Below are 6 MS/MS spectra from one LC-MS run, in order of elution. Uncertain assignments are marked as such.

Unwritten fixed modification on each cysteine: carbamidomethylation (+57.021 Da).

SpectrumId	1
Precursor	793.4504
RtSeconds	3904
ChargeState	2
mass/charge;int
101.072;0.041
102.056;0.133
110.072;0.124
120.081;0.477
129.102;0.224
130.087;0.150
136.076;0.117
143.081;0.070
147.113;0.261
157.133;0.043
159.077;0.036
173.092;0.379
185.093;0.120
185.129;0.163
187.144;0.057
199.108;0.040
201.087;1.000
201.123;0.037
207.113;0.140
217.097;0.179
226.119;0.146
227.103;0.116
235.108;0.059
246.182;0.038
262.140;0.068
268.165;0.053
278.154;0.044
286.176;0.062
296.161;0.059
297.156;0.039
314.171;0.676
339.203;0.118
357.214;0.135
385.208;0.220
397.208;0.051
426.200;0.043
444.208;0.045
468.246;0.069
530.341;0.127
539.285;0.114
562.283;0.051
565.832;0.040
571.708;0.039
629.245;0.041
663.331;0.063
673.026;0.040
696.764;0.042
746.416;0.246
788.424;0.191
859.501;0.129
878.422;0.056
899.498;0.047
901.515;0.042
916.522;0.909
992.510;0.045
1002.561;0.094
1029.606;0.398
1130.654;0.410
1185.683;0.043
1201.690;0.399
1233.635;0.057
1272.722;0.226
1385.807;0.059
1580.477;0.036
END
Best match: AELAATLGLSERQVK [confident, 99%]
Monoisotopic mass: 1584.8835 Da
Precursor error: +1.7 ppm
Protein match: Homeobox protein CDX-2 (CDX2, Q99626)
Organism: Homo sapiens
Marked peaks:
147.11,y1
246.18,y2
530.34,y4
746.42,y6
859.50,y7
916.52,y8
1029.61,y9
1130.65,y10
565.83,y10²⁺
1201.69,y11
1272.72,y12
1385.81,y13
201.09,b2
314.17,b3
385.21,b4
129.10,y1-H2O
130.09,y1-NH3
357.21,y3-NH3
899.50,y8-NH3
296.16,b3-H2O
539.29,b6-H2O
173.09,a2
286.18,a3
143.08,internal AA
157.13,internal LA-CO
185.13,internal LA
201.12,internal LS
101.07,imm(Q)
102.06,imm(E)

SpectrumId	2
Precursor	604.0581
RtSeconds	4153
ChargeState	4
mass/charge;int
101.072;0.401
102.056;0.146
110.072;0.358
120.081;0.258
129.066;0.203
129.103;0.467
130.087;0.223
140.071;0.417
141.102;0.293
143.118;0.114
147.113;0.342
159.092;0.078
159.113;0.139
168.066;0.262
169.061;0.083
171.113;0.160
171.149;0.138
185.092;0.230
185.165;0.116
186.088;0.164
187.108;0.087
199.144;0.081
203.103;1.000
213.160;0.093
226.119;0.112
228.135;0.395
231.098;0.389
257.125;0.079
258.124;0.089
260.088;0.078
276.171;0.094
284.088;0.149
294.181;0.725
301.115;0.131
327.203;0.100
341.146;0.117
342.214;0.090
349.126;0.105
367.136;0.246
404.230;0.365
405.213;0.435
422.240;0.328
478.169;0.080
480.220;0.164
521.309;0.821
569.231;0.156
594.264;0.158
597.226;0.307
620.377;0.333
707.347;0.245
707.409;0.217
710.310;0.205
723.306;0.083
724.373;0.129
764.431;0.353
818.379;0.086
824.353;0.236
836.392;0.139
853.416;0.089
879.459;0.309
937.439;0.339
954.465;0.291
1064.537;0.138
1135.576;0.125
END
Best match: TENNDHINLKVAGQDGSVVQFK [leaning, 75%]
Marked peaks:
147.11,y1
294.18,y2
422.24,y3
521.31,y4
620.38,y5
707.41,y6
764.43,y7
879.46,y8
1064.54,y10
1135.58,y11
231.10,b2
824.35,b7
707.35,b20³⁺
129.10,y1-H2O
130.09,y1-NH3
276.17,y2-H2O
404.23,y3-H2O
405.21,y3-NH3
203.10,a2
129.07,internal AG
143.12,internal VA-CO
159.11,internal SV-CO
171.11,internal VA
171.15,internal VV-CO
186.09,internal GQ
187.11,internal SV
199.14,internal VV
228.14,internal IN
257.13,internal AGQ
260.09,internal DGS
301.12,internal GQD
327.20,internal VVQ
367.14,internal NDH
480.22,internal NDHI
101.07,imm(Q)
102.06,imm(E)
110.07,imm(H)
120.08,imm(F)

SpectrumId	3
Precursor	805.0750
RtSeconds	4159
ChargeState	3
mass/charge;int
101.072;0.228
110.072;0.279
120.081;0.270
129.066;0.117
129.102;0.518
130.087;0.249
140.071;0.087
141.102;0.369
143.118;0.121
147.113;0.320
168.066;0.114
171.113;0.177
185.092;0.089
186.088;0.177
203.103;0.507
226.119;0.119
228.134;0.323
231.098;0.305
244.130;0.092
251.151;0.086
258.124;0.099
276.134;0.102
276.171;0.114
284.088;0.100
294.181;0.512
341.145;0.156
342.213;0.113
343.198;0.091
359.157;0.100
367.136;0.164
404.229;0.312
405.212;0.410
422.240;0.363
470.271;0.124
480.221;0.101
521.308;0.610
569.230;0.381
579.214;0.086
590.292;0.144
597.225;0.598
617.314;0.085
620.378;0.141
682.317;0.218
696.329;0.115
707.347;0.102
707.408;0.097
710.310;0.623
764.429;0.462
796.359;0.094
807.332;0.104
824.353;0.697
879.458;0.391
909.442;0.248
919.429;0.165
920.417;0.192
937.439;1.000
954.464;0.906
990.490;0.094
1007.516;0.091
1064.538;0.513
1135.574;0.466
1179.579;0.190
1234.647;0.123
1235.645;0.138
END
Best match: TENNDHINLKVAGQDGSVVQFK [leaning, 75%]
Marked peaks:
147.11,y1
294.18,y2
422.24,y3
521.31,y4
620.38,y5
707.41,y6
764.43,y7
879.46,y8
1007.52,y9
1064.54,y10
1135.57,y11
1234.65,y12
231.10,b2
824.35,b7
1179.58,b10
590.29,b10²⁺
129.10,y1-H2O
130.09,y1-NH3
276.17,y2-H2O
404.23,y3-H2O
405.21,y3-NH3
990.49,y9-NH3
807.33,b7-NH3
203.10,a2
796.36,a7
129.07,internal AG
143.12,internal VA-CO
171.11,internal VA
186.09,internal GQ
226.12,internal GSV-H2O
228.13,internal IN
244.13,internal GSV
251.15,internal HI
276.13,internal QF
343.20,internal GSVV
359.16,internal DGSV
367.14,internal NDH
480.22,internal NDHI
101.07,imm(Q)
110.07,imm(H)
120.08,imm(F)
1235.65,y12 iso1

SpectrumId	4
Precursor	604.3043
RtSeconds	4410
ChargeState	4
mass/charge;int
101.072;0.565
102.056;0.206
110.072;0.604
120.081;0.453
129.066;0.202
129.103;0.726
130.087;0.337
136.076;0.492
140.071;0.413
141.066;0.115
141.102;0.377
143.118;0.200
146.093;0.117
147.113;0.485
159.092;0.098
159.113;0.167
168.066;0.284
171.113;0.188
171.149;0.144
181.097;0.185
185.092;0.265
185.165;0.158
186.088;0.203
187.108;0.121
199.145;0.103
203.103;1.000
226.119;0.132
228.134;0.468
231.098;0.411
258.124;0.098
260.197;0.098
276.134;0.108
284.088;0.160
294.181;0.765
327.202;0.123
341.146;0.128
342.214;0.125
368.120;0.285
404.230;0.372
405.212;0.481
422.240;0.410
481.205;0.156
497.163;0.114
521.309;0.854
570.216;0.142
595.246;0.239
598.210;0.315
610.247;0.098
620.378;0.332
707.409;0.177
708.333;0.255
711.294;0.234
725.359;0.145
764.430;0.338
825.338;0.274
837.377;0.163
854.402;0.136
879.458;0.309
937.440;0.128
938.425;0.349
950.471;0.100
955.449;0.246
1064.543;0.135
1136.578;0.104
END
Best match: TENN[Deamidated]DHINLKVAGQDGSVVQFK [tentative, 45%]; TEN[Deamidated]NDHINLKVAGQDGSVVQFK [tentative, 45%]; TENNDHIN[Deamidated]LKVAGQDGSVVQFK [doubtful, 5%]
The doubt is over which residue is modified.
Protein match: Small ubiquitin-related modifier 2 (SUMO2, P61956)
Organism: Homo sapiens
Marked peaks (best match):
147.11,y1
294.18,y2
422.24,y3
521.31,y4
620.38,y5
707.41,y6
764.43,y7
879.46,y8
1064.54,y10
231.10,b2
825.34,b7
854.40,b16²⁺
129.10,y1-H2O
130.09,y1-NH3
404.23,y3-H2O
405.21,y3-NH3
203.10,a2
129.07,internal AG
143.12,internal VA-CO
159.11,internal SV-CO
171.11,internal VA
171.15,internal VV-CO
186.09,internal GQ
187.11,internal SV
199.15,internal VV
228.13,internal IN
276.13,internal QF
327.20,internal VVQ
368.12,internal N[Deamidated]DH
481.21,internal N[Deamidated]DHI
101.07,imm(Q)
102.06,imm(E)
110.07,imm(H)
120.08,imm(F)

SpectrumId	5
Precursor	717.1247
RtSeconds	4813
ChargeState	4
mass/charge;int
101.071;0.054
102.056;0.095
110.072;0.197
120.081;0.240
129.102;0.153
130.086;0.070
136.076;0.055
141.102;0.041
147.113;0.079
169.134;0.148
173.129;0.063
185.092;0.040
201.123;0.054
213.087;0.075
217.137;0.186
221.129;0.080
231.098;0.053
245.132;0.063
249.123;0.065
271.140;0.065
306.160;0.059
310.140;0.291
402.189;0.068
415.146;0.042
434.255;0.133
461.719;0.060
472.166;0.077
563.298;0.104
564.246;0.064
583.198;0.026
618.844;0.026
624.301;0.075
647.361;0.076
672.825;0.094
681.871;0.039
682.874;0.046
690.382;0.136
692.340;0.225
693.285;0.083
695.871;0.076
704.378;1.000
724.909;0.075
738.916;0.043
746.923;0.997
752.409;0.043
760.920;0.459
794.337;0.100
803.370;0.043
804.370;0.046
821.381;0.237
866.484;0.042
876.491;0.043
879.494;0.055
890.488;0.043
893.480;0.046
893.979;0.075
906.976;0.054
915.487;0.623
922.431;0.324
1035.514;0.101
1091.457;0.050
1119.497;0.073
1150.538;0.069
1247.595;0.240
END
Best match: TFTQRSRLFVGNLPPDITEEEMRK picked at isotope +1 [fairly confident, 90%]
Monoisotopic mass: 2863.4651 Da
Protein match: Non-POU domain-containing octamer-binding protein (NONO, Q15233)
Organism: Homo sapiens
Marked peaks:
147.11,y1
434.26,y3
563.30,y4
692.34,y5
821.38,y6
922.43,y7
461.72,y7²⁺
1035.51,y8
1150.54,y9
1247.60,y10
624.30,y10²⁺
672.83,y11²⁺
249.12,b2
618.84,b10²⁺
647.36,b11²⁺
704.38,b12²⁺
760.92,b13²⁺
915.49,b16²⁺
129.10,y1-H2O
130.09,y1-NH3
803.37,y6-H2O
402.19,y6-H2O²⁺
695.87,b12-NH3²⁺
752.41,b13-NH3²⁺
906.98,b16-NH3²⁺
221.13,a2
185.09,internal PD-CO
213.09,internal PD
231.10,internal TE
271.14,internal VGN
310.14,internal PPD
101.07,imm(Q)
102.06,imm(E)
120.08,imm(F)
804.37,y6-H2O iso1

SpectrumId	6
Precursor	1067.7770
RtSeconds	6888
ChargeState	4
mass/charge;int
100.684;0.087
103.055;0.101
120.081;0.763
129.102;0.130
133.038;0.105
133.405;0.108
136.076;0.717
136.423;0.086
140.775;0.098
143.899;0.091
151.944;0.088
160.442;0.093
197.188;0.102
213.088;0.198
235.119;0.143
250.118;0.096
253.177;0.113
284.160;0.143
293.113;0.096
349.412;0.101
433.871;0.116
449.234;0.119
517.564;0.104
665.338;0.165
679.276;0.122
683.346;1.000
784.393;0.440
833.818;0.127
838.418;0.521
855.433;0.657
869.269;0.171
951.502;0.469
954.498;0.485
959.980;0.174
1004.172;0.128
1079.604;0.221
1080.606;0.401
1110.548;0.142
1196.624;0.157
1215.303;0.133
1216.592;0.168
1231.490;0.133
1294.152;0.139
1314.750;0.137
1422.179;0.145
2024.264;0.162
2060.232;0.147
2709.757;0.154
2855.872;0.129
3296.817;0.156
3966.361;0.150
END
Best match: NYYRIQLKPEQ[Deamidated]FSSYLTSPDVGFSSYELVATPHNTSK [fairly confident, 90%]
Monoisotopic mass: 4267.0750 Da
Precursor error: +0.9 ppm
Protein match: 7SK snRNA methylphosphate capping enzyme (MEPCE, Q7L2J0)
Organism: Homo sapiens
Marked peaks:
449.23,y4
683.35,y6
784.39,y7
855.43,y8
954.50,y9
1196.62,y11
838.42,b6
951.50,b7
1079.60,b8
1110.55,b18²⁺
1216.59,b20²⁺
129.10,y1-H2O
665.34,y6-H2O
250.12,a2
213.09,internal PD
235.12,internal PH
293.11,internal YE
120.08,imm(F)
136.08,imm(Y)

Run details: The sample is from Homo sapiens. The study develops a proteomic method to map SUMO2 modification sites on a proteome-wide scale. Human cells expressing 6His-tagged SUMO2 with a T90K mutation were used; SUMO2-conjugated proteins were purified and digested, and diGly-lysine remnant peptides were immunoprecipitated and analysed by LC-MS/MS, with heat shock among the conditions. Ni-NTA purification of 6His-SUMO2(T90K) conjugates from HEK293 cell lysates, Lys-C (optionally Glu-C) digestion, anti-diGly-lysine peptide immunoprecipitation, LC-MS/MS on Q Exactive. Recorded for this sample: material: cells; method: Q Exactive LC-MS/MS. Dissociation method: HCD.